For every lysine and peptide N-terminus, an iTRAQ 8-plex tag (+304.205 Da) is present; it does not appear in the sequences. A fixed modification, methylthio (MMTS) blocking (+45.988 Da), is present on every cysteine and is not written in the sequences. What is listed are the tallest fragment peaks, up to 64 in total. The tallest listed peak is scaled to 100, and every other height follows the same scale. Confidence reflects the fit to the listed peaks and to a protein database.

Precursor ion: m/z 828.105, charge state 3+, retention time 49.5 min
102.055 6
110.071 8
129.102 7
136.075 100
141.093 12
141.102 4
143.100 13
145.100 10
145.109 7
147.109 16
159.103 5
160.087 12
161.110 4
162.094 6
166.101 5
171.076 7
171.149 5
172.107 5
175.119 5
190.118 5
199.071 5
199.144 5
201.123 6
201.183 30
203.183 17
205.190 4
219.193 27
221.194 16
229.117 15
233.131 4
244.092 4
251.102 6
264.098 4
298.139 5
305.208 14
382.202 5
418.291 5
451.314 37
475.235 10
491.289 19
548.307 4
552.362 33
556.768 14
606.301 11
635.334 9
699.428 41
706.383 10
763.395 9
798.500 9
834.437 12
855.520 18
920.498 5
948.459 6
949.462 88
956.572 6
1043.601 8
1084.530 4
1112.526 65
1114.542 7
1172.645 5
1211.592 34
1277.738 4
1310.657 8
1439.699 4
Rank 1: WGSAGADYVVESTGVFTK 0.99
Modified residues: only the fixed ones
Monoisotopic mass: 2481.3001 Da
Explained intensity: 65%
Order taken from the database: none
Fragment assignments:
y1: 451.31
y2: 552.36
y3: 699.43
y4: 798.50
y5: 855.52
y6: 956.57
y7: 1043.60
y8: 1172.65
b1: 491.29
b2: 548.31
b3: 635.33
b4: 706.38
b5: 763.40
b6: 834.44
b7: 949.46
b8: 1112.53
b9: 1211.59
b10: 1310.66
b11: 1439.70
a8: 1084.53
internal VV-CO: 171.15
internal VV: 199.14
internal VE-CO: 201.12
internal VE: 229.12
internal GAD: 244.09
immonium E: 102.06
immonium Y: 136.08
cleaved tag: 305.21

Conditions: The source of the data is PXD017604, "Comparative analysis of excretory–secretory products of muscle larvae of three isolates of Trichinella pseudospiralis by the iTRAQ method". Species sampled: Trichinella pseudospiralis. Peptides were generated by digestion with trypsin. Acquisition instrument: Q Exactive.